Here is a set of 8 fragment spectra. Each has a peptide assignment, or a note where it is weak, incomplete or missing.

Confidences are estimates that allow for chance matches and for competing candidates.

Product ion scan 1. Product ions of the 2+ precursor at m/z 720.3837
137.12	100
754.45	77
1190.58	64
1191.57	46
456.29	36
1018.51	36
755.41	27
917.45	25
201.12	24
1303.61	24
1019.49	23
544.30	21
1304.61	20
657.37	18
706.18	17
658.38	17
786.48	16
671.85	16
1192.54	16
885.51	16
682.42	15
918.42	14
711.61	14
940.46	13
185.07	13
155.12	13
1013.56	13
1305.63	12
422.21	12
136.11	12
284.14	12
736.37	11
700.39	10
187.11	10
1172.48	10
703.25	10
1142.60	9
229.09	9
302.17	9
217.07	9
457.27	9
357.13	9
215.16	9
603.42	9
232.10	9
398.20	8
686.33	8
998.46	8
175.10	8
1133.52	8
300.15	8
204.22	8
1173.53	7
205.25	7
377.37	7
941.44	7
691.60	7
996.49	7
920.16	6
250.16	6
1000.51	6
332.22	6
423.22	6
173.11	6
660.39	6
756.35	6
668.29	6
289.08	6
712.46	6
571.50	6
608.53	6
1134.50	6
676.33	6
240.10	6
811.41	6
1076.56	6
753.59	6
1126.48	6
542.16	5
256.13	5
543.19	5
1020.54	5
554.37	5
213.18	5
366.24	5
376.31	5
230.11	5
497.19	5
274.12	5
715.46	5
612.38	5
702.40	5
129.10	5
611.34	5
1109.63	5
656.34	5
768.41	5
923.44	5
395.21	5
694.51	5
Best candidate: K(+8)LGDTYPSISNAR(+10) 0.99
Formula: C49[13C]12H100N12[15N]6O21
Source protein: Aminopeptidase B (RNPEP, Q9H4A4)
Location: 555-567
Taxon: Homo sapiens
Precursor neutral mass: 1438.753 Da
Fragment matches: immonium Y 136.11, y1 185.07, b2-H2O 232.10, b2 250.16, y2 256.13, b4 422.21, y4 457.27, y6 657.37, b6-H2O 668.29, b6 686.33, p-H2O 2+ 711.61, y7-H2O 736.37, y7 754.45, y7 iso1 755.41, y8 917.45, y8 iso1 918.42, y9-H2O 1000.51, y9 1018.51, y9 iso1 1019.49, y10 1133.52, y10 iso1 1134.50, y11 1190.58, y11 iso1 1191.57, y12 1303.61, y12 iso1 1304.61

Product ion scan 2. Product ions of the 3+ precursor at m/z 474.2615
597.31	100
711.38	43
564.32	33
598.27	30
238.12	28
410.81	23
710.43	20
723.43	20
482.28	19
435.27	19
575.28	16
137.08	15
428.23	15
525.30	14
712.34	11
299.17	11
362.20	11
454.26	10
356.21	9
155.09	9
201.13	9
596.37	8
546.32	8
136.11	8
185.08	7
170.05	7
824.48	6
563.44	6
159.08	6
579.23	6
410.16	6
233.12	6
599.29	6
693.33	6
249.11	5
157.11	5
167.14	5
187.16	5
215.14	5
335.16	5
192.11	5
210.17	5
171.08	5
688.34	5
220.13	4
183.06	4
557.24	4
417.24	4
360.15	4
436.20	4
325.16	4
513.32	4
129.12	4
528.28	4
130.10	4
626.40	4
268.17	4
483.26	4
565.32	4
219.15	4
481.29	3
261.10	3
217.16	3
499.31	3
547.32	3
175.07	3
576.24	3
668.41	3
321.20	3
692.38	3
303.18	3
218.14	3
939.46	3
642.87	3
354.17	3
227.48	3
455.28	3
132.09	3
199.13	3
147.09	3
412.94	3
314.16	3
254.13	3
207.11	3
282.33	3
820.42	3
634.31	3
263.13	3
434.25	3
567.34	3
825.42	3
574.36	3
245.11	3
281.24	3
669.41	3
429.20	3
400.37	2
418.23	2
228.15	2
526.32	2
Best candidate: R(+10)APFDLFENR(+10)K(+8) 0.99
Formula: C45[13C]18H97N9[15N]10O17
Source protein: Heat shock protein HSP 90-alpha (HSP90AA1, P07900)
Location: 346-356
Taxon: Homo sapiens
Precursor neutral mass: 1419.763 Da
Fragment matches: y1-H2O 137.08, y1 155.09, a2 210.17, b2-H2O 220.13, b2 238.12, b5 2+ 299.17, y2 321.20, b3 335.16, y3 435.27, y3 iso1 436.20, a4 454.26, b4 482.28, b4 iso1 483.26, y4-H2O 546.32, y4 564.32, y4 iso1 565.32, b5 597.31, b5 iso1 598.27, b6 710.43, y5 711.38, y5 iso1 712.34, y6 824.48, y6 iso1 825.42, y7 939.46

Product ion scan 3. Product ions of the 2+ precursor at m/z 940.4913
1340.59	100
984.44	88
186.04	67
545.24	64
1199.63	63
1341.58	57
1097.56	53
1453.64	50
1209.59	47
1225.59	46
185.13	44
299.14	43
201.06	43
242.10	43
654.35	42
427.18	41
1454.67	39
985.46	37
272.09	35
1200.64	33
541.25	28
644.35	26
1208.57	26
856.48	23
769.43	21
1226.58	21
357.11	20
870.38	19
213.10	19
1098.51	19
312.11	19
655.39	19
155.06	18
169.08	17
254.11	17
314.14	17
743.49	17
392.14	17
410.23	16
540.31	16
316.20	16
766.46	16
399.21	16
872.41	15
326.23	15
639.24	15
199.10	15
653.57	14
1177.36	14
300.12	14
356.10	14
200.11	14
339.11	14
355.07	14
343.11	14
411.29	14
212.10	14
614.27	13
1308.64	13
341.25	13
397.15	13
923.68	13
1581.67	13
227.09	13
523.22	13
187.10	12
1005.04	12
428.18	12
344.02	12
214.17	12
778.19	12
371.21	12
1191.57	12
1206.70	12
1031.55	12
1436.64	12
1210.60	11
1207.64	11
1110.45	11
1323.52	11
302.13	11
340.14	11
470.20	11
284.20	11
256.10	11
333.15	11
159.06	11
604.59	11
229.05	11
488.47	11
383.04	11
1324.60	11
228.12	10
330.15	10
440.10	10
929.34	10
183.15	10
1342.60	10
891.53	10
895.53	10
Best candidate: ANLQIDQINTDLNLER(+10) 0.99
Formula: C72[13C]6H132N20[15N]4O29
Source protein: Myosin-9 (MYH9, P35579)
Location: 1755-1770
Taxon: Homo sapiens
Precursor neutral mass: 1878.968 Da
Fragment matches: b2-NH3 169.08, y1 185.13, b2 186.04, b3 299.14, y2 314.14, a4 399.21, y3-NH3 or b4-NH3 410.23, y3 or b4 427.18, b5-NH3 or y4-H2O 523.22, b5 540.31, y4 541.25, y5 654.35, y6 769.43, y7 870.38, y8 984.44, y8 iso1 985.46, y9 1097.56, y9 iso1 1098.51, b11-H2O or y10-NH3 1208.57, y10 1225.59, y11 1340.59, y11 iso1 1341.58, b13-NH3 or y12-NH3 1436.64, y12 or b13 1453.64, y13 1581.67

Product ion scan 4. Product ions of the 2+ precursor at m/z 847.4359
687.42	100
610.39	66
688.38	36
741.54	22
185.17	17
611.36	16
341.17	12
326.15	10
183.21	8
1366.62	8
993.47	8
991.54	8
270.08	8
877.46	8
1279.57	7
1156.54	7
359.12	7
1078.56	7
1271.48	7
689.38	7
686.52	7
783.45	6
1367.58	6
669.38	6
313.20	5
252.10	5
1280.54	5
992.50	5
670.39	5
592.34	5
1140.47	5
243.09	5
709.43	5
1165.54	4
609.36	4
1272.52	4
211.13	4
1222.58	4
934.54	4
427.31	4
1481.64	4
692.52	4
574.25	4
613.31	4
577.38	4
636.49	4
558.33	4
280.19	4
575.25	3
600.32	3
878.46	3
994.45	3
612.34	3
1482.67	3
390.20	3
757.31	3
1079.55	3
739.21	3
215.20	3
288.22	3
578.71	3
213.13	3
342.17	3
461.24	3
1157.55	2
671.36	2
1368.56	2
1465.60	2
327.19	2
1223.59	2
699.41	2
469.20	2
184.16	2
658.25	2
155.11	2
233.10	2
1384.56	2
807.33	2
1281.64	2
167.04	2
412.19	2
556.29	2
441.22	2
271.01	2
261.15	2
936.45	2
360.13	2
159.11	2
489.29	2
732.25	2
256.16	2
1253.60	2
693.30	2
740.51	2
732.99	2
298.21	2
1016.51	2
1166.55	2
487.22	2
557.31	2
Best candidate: no reliable match
Precursor neutral mass: 1692.857 Da

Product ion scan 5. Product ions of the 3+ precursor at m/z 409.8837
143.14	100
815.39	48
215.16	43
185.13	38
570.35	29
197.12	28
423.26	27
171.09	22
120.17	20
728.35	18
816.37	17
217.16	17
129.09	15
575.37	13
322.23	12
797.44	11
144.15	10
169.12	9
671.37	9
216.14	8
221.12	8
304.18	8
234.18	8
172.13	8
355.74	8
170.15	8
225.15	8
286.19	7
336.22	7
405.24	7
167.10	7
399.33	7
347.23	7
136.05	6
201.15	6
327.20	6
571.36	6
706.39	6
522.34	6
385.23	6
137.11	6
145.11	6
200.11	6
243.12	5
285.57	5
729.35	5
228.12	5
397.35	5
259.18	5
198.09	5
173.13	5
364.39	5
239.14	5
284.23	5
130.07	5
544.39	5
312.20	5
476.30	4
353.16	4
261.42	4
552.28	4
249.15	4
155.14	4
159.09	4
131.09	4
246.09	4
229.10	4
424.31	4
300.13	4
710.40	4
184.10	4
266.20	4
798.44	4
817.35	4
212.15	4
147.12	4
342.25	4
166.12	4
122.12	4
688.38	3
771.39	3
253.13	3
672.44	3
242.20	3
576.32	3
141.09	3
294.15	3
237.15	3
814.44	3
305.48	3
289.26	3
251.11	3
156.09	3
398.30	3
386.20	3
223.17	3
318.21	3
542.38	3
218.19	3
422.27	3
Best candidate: GLEISGTFTHR(+10) 0.99
Formula: C47[13C]6H84N12[15N]4O17
Source protein: AP-2 complex subunit beta (AP2B1, P63010)
Location: 722-732
Taxon: Homo sapiens
Precursor neutral mass: 1226.629 Da
Fragment matches: immonium F 120.17, a2 143.14, b2 171.09, y1 185.13, b3 300.13, y2-H2O 304.18, y2 322.23, y3 423.26, y3 iso1 424.31, y4 570.35, y4 iso1 571.36, y5 671.37, y5 iso1 672.44, y6 728.35, y6 iso1 729.35, y7-H2O 797.44, y7 815.39, y7 iso1 816.37

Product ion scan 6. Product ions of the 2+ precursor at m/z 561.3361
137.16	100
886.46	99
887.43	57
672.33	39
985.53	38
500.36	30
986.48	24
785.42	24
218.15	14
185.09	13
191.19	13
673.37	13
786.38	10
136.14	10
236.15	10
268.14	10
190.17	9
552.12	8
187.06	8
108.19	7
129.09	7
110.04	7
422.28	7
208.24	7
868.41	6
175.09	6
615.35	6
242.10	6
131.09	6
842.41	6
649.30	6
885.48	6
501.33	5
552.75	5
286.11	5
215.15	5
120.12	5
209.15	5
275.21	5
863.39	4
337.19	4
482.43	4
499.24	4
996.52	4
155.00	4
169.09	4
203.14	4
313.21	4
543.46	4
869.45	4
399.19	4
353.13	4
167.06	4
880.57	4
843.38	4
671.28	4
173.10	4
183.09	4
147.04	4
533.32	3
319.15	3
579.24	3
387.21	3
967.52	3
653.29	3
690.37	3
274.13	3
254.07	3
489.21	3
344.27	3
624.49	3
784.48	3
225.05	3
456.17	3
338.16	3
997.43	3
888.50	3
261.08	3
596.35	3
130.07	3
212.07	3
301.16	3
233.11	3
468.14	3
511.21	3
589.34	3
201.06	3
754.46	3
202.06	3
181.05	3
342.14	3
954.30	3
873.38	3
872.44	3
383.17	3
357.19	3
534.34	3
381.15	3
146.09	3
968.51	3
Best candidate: K(+8)VTLGDTLTR(+10) 0.99
Formula: C35[13C]12H86N8[15N]6O16
Source protein: Apoptotic chromatin condensation inducer in the nucleus (ACIN1, Q9UKV3)
Location: 970-979
Taxon: Homo sapiens
Precursor neutral mass: 1120.658 Da
Fragment matches: y1-H2O 167.06, y1 185.09, a2 208.24, b2-H2O 218.15, b2 236.15, y2-H2O 268.14, y2 286.11, b3-H2O 319.15, b3 337.19, y3 399.19, a4 422.28, y4 500.36, y4 iso1 501.33, y5 615.35, y6 672.33, y6 iso1 673.37, y7 785.42, y7 iso1 786.38, y8-H2O 868.41, y8 886.46, y8 iso1 887.43, y9-H2O 967.52, y9 985.53, y9 iso1 986.48

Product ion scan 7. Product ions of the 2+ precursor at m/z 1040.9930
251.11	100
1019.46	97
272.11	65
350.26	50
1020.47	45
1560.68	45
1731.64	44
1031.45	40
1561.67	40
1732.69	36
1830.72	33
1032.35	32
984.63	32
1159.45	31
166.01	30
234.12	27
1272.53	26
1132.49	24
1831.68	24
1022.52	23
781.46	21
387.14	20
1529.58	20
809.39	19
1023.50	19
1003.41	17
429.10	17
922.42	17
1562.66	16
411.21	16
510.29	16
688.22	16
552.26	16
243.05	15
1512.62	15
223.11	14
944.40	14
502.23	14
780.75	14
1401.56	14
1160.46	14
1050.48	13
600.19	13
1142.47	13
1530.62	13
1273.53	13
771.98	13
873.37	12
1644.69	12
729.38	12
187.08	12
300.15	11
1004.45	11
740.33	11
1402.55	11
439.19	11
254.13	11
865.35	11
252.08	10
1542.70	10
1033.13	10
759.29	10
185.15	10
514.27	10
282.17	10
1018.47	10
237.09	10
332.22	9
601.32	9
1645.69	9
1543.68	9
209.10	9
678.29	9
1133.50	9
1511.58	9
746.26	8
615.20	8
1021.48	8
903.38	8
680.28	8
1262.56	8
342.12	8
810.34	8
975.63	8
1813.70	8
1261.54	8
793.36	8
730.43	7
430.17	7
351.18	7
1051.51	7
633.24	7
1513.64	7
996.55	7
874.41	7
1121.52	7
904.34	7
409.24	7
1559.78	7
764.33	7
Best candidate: IHVSDQELQSANASVDDSR(+10) 0.99
Formula: C77[13C]6H135N23[15N]4O35
Source protein: Ubiquitin-like modifier-activating enzyme 1 (UBA1, P22314)
Location: 807-825
Taxon: Homo sapiens
Precursor neutral mass: 2079.971 Da
Fragment matches: y1 185.15, a2 223.11, b2 251.11, y2-H2O 254.13, y2 272.11, b3-H2O 332.22, b3 350.26, b3 iso1 351.18, y3 387.14, a4 409.24, y4 502.23, b5 552.26, b6 680.28, y6 688.22, y7 759.29, b7 809.39, b7 iso1 810.34, y8 873.37, y8 iso1 874.41, b8 922.42, y9 944.40, y18-H2O 2+ 975.63, y18 2+ 984.63, a9 1022.52, y10 1031.45, b9 1050.48, b9 iso1 1051.51, y11-NH3 1142.47, y11 1159.45, y11 iso1 1160.46, y12 1272.53, y12 iso1 1273.53, y13 1401.56, y13 iso1 1402.55, y14-NH3 1512.62, y14-NH3 iso1 1513.64, y14 1529.58, y14 iso1 1530.62, y15 1644.69, y15 iso1 1645.69, y16 1731.64, y16 iso1 1732.69, y17-NH3 1813.70, y17 1830.72, y17 iso1 1831.68

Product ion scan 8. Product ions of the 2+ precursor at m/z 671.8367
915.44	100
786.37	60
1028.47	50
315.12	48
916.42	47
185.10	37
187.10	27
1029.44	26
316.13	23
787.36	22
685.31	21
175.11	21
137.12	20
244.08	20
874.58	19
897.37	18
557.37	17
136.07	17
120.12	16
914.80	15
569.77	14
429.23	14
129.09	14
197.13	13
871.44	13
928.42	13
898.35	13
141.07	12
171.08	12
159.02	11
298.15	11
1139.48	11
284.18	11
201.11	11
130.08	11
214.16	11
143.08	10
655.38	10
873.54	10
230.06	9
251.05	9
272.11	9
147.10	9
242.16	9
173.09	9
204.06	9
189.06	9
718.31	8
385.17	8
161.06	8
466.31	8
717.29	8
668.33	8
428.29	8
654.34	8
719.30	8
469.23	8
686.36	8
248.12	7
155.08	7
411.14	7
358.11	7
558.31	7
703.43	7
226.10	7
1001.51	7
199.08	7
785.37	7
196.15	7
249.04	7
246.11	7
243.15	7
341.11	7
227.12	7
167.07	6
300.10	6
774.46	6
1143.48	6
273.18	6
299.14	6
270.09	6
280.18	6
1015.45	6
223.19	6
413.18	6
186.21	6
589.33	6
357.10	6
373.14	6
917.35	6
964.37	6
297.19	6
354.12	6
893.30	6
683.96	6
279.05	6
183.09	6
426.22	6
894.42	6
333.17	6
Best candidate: ADQIETQQLMR(+10) 0.99
Formula: C48[13C]6H93N13[15N]4O20S
Precursor neutral mass: 1341.659 Da
Fragment matches: a2 159.02, y1-H2O 167.07, y1 185.10, b2 187.10, b3-H2O 297.19, y2-H2O or b3-NH3 298.15, b3 315.12, y2 316.13, b4-NH3 411.14, b4 428.29, y3 429.23, y4 557.37, y4 iso1 558.31, y5-NH3 668.33, y5 685.31, y5 iso1 686.36, y6 786.37, y6 iso1 787.36, b8-NH3 897.37, b8-NH3 iso1 898.35, y7 915.44, y7 iso1 916.42, y8 1028.47, y8 iso1 1029.44

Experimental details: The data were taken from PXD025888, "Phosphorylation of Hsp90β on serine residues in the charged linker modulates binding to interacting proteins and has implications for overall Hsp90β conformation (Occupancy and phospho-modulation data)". Sample organism: Homo sapiens. Note that the instrument was Orbitrap Fusion. The fragment scans are low resolution (about ±0.5 m/z).